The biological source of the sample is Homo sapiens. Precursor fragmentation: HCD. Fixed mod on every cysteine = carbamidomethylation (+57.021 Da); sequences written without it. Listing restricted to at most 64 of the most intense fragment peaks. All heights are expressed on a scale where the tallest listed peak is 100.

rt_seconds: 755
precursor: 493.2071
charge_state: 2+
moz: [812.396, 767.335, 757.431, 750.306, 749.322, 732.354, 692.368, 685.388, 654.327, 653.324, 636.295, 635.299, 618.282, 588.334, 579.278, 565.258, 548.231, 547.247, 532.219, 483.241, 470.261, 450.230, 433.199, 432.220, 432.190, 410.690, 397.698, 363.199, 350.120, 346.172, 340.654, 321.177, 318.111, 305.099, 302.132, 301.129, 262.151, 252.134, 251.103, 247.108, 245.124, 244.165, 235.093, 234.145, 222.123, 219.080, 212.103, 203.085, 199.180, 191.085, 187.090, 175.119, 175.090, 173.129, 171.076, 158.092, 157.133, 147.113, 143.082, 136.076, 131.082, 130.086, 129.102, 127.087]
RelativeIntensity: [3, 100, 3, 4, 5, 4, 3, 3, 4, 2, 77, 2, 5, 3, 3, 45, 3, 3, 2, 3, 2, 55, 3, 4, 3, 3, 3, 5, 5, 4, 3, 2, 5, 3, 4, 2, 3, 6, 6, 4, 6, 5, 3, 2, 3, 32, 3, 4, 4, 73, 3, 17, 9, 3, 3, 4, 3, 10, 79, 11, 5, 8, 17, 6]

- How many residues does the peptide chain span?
  9 amino acid residues.

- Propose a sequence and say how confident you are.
  SMMADSTSR - secure

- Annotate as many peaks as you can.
  158.092 y1-NH3 | 175.090 int(MA-CO) | 175.119 y1 | 191.085 a2 | 203.085 int(MA) | 219.080 b2 | 245.124 y2-NH3 | 262.151 y2 | 318.111 int(MAD) | 346.172 y3-NH3 | 350.120 b3 | 363.199 y3 | 432.220 y4-H2O | 450.230 y4 | 547.247 y5-H2O | 548.231 y5-NH3 | 565.258 y5 | 618.282 y6-H2O | 636.295 y6 | 749.322 y7-H2O | 750.306 y7-NH3 | 767.335 y7

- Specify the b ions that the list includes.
  b2 and b3.